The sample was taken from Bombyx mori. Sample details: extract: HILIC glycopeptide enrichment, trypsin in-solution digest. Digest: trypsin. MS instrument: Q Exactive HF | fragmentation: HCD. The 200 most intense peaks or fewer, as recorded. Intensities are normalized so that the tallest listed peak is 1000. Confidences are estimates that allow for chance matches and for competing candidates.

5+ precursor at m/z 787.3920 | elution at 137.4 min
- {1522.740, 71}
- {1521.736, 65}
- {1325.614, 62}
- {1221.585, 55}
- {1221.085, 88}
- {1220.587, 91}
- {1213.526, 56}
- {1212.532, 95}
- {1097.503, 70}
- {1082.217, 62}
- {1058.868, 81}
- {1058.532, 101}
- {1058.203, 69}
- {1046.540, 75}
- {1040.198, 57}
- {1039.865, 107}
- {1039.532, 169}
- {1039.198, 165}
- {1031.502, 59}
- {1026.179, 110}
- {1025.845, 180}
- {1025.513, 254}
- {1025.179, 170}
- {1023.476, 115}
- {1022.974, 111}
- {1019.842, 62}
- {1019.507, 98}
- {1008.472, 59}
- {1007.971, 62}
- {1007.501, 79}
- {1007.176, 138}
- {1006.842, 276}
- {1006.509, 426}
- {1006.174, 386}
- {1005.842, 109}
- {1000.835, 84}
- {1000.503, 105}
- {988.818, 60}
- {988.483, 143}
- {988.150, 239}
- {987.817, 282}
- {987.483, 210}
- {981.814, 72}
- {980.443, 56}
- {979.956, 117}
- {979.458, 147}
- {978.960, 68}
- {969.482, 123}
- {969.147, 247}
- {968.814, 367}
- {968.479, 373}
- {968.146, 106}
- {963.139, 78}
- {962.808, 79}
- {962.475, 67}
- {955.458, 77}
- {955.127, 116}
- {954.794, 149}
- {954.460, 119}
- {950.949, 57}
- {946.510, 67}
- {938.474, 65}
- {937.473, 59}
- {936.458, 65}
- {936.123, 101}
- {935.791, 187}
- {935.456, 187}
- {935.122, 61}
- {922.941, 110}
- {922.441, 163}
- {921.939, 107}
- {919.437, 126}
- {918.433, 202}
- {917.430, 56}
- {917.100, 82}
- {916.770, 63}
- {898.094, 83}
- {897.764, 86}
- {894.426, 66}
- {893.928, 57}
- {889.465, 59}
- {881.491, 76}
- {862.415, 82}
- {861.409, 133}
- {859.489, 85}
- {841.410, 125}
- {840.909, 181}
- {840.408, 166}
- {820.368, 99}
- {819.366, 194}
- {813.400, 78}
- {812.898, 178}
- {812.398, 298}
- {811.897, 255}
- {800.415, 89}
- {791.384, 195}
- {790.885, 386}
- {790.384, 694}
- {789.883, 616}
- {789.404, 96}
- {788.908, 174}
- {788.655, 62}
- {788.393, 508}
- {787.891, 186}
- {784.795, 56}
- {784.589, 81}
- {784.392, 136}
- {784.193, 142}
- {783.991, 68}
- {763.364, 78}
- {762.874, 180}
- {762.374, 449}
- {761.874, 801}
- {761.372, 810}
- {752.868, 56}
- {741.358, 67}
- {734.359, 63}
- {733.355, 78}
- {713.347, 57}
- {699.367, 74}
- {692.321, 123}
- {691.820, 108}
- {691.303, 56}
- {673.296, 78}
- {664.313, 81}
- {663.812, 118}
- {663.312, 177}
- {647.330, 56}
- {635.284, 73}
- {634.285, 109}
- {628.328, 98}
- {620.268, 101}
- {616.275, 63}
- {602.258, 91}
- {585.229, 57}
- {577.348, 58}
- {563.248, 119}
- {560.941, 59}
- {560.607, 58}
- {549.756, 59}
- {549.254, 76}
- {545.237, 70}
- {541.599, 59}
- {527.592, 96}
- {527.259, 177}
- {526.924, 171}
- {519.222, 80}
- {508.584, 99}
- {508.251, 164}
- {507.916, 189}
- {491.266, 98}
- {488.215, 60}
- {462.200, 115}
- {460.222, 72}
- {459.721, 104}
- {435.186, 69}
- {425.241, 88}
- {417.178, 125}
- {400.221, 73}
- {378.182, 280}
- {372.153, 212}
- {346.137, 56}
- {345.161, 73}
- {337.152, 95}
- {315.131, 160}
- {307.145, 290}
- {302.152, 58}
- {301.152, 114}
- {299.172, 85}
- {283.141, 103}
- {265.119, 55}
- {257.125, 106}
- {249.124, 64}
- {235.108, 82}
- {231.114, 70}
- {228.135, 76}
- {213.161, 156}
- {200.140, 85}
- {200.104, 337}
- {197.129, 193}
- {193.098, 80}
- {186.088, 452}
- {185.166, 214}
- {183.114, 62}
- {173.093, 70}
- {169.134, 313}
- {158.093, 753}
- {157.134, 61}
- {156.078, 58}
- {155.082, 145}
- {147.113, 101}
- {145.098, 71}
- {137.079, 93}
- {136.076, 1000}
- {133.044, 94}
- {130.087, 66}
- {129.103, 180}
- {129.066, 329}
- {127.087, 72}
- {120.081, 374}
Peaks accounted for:
- 147.113: y1 +K
- 307.145: y2 +C[Carbamidomethyl]
- 378.182: y3 +A
- 491.266: y4 +I
- 628.328: y5 +H
- 699.367: y6 +A
- 800.415: y7 +T
- 937.473: y8 +H
- 1097.503: y9 +C[Carbamidomethyl]
- 549.254: y9²⁺
- 1212.532: y10 +D
- 1325.614: y11 +L
- 663.312: y11²⁺
- 1521.736: y13 +PV
- 761.372: y13²⁺
- 507.916: y13³⁺
- 811.897: y14²⁺ +T
- 541.599: y14³⁺
- 921.939: y16²⁺ +GY
- 978.960: y17²⁺ +N
- 935.122: y25³⁺
- 968.146: y26³⁺ +V
- 1005.842: y27³⁺ +I
- 186.088: b2 +[Carbamidomethyl]-GA
- 257.125: b3 +A
- 372.153: b4 +D
- 519.222: b5 +F
- 620.268: b6 +T
- 691.303: b7 +A
- 819.366: b8 +Q
- 918.433: b9 +V
- 129.103: y1-H2O
- 130.087: y1-NH3
- 602.258: b6-H2O
- 673.296: b7-H2O
- 158.093: a2
- 783.991: p-NH3⁵⁺
- 127.087: PG-CO internal
- 145.098: TA-CO internal
- 155.082: PG internal
- 169.134: PV-CO internal
- 173.093: TA internal
- 185.166: VI-CO internal
- 197.129: PV internal
- 200.104: AQ internal
- 200.140: QV-CO internal
- 213.161: VI internal
- 228.135: QV internal
- 231.114: FT-H2O internal
- 249.124: FT internal
- 265.119: YT internal
- 283.141: PGQ internal
- 299.172: AQV internal
- 301.152: TAQ internal
- 345.161: IAC[Carbamidomethyl] internal
- 400.221: TAQV internal
- 425.241: PVLD internal
- 435.186: ADFT internal
- 120.081: F immonium
- 133.044: C(cam) immonium
- 136.076: Y immonium
- 137.079: Y immonium+i
- 508.251: y13³⁺+i
- 508.584: y13³⁺+2i
- 549.756: y9²⁺+i
- 663.812: y11²⁺+i
- 664.313: y11²⁺+2i
- 761.874: y13²⁺+i
- 762.374: y13²⁺+2i
- 762.874: y13²⁺+3i
- 784.193: p-NH3⁵⁺+i
- 784.392: p-NH3⁵⁺+2i
- 784.589: p-NH3⁵⁺+3i
- 812.398: y14²⁺+i
- 812.898: y14²⁺+2i
- 813.400: y14²⁺+3i
- 820.368: b8+i
- 919.437: b9+i
- 922.441: y16²⁺+i
- 922.941: y16²⁺+2i
- 935.456: y25³⁺+i
- 935.791: y25³⁺+2i
- 936.123: y25³⁺+3i
- 938.474: y8+i
- 979.458: y17²⁺+i
- 979.956: y17²⁺+2i
- 1213.526: y10+i
- 1522.740: y13+i
Best candidate: [Carbamidomethyl]-GAADFTAQVIVLNHPGQISNGYTPVLDC[Carbamidomethyl]HTAHIAC[Carbamidomethyl]K (confidence 0.75) or another sequence or form (confidence 0.25)